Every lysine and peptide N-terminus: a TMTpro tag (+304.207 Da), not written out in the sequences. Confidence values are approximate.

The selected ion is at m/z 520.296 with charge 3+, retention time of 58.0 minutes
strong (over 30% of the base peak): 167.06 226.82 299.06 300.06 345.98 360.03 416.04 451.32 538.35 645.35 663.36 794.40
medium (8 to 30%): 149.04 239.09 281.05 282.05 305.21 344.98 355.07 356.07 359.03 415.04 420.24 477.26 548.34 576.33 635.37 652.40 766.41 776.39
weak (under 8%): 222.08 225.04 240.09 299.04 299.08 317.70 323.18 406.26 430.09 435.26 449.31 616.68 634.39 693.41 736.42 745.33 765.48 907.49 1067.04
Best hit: DGVSMLNSK
Chance of being right: 99%
Modifications: only the fixed ones
Molecular formula: C54[13C]14H117N13[15N]4O21S
Theoretical neutral mass: 1557.8682 Da
Bond coverage: 8 of 8
Species: Bdellovibrio bacteriovorus
Neutral mass: 1557.866 Da
Order not fixed by the main ion series: none
Fragment matches:
451.32,y1
538.35,y2
652.40,y3
765.48,y4
420.24,b1
477.26,b2
576.33,b3
663.36,b4
794.40,b5
907.49,b6
634.39,y3-H2O
635.37,y3-NH3
317.70,y3-H2O++
645.35,b4-H2O
776.39,b5-H2O
548.34,a3
766.41,a5
305.21,tag ion

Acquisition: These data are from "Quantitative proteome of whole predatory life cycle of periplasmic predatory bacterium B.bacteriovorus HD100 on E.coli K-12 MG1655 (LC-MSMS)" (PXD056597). Source species: Bdellovibrio bacteriovorus HD100. Experimental condition: strain: HD100 and K-12 MG1655; material: cell pellet; genotype: wild type; medium: Ca/HEPES buffer. Proteins were digested with trypsin. These spectra were measured on Orbitrap Fusion Lumos.